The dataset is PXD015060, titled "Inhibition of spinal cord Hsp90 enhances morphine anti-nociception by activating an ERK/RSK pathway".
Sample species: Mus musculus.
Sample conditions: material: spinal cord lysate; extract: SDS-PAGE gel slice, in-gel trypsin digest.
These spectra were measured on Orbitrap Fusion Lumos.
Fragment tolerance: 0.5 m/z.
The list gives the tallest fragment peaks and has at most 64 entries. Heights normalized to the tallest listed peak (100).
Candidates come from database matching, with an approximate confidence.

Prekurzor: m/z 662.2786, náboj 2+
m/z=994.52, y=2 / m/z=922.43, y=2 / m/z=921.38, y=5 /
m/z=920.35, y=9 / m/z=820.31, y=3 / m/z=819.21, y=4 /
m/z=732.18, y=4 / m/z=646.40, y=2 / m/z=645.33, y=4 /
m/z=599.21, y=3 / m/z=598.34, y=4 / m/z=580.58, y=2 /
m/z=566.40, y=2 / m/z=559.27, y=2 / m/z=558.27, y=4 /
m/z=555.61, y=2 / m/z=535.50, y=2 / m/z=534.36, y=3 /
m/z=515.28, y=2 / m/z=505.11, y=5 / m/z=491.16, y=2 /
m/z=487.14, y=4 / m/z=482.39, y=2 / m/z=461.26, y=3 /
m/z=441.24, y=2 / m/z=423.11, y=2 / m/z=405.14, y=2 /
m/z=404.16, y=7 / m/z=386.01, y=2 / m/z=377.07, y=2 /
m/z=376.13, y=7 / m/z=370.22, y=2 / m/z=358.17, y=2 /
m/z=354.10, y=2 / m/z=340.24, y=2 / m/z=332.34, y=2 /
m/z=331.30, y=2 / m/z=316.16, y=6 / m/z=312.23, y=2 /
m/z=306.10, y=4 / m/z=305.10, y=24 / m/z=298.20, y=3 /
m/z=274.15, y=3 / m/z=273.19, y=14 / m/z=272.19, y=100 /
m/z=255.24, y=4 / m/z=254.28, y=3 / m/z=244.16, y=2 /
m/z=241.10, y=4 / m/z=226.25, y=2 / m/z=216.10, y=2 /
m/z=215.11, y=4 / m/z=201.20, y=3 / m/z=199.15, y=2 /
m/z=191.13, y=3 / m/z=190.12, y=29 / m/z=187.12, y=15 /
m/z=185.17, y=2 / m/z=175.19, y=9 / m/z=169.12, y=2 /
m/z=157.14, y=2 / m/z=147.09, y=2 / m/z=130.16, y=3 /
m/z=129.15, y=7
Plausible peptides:
1) [+42.0106]-M[+15.9949]DVTSSSGGGDPR | 99%
PTMs: acetylation on the N-terminus and oxidation on M1
Chemical formula: C50H82N16O24S
Calculated monoisotopic mass: 1322.5409 Da
Protein match: C-Maf-inducing protein (Cmip, Q9D486)
Location: 1-13
Taxon: Mus musculus
Precursor neutral mass: 1322.543 Da
Stretches of unproven order: G8-D11
Annotation:
m/z=994.52, y=2, ion=? / m/z=922.43, y=2, ion=? / m/z=921.38, y=5, ion=y10+ 13C /
m/z=920.35, y=9, ion=y10+ / m/z=820.31, y=3, ion=? / m/z=819.21, y=4, ion=? /
m/z=732.18, y=4, ion=? / m/z=646.40, y=2, ion=y7+ 13C / m/z=645.33, y=4, ion=y7+ /
m/z=599.21, y=3, ion=? / m/z=598.34, y=4, ion=? / m/z=580.58, y=2, ion=? /
m/z=566.40, y=2, ion=? / m/z=559.27, y=2, ion=y6+ 13C / m/z=558.27, y=4, ion=y6+ /
m/z=555.61, y=2, ion=? / m/z=535.50, y=2, ion=? / m/z=534.36, y=3, ion=? /
m/z=515.28, y=2, ion=? / m/z=505.11, y=5, ion=b4+ / m/z=491.16, y=2, ion=? /
m/z=487.14, y=4, ion=b4-H2O+ / m/z=482.39, y=2, ion=? / m/z=461.26, y=3, ion=? /
m/z=441.24, y=2, ion=? / m/z=423.11, y=2, ion=? / m/z=405.14, y=2, ion=b3+ 13C /
m/z=404.16, y=7, ion=b3+ / m/z=386.01, y=2, ion=? / m/z=377.07, y=2, ion=? /
m/z=376.13, y=7, ion=a3+ / m/z=370.22, y=2, ion=y3-NH3+ / m/z=358.17, y=2, ion=? /
m/z=354.10, y=2, ion=? / m/z=340.24, y=2, ion=? / m/z=332.34, y=2, ion=? /
m/z=331.30, y=2, ion=? / m/z=316.16, y=6, ion=? / m/z=312.23, y=2, ion=? /
m/z=306.10, y=4, ion=? / m/z=305.10, y=24, ion=b2+ / m/z=298.20, y=3, ion=? /
m/z=274.15, y=3, ion=? / m/z=273.19, y=14, ion=? / m/z=272.19, y=100, ion=y2+ /
m/z=255.24, y=4, ion=y2-NH3+ / m/z=254.28, y=3, ion=? / m/z=244.16, y=2, ion=? /
m/z=241.10, y=4, ion=? / m/z=226.25, y=2, ion=? / m/z=216.10, y=2, ion=? /
m/z=215.11, y=4, ion=? / m/z=201.20, y=3, ion=? / m/z=199.15, y=2, ion=? /
m/z=191.13, y=3, ion=? / m/z=190.12, y=29, ion=b1+ / m/z=187.12, y=15, ion=? /
m/z=185.17, y=2, ion=? / m/z=175.19, y=9, ion=y1+ / m/z=169.12, y=2, ion=? /
m/z=157.14, y=2, ion=? / m/z=147.09, y=2, ion=? / m/z=130.16, y=3, ion=? /
m/z=129.15, y=7, ion=?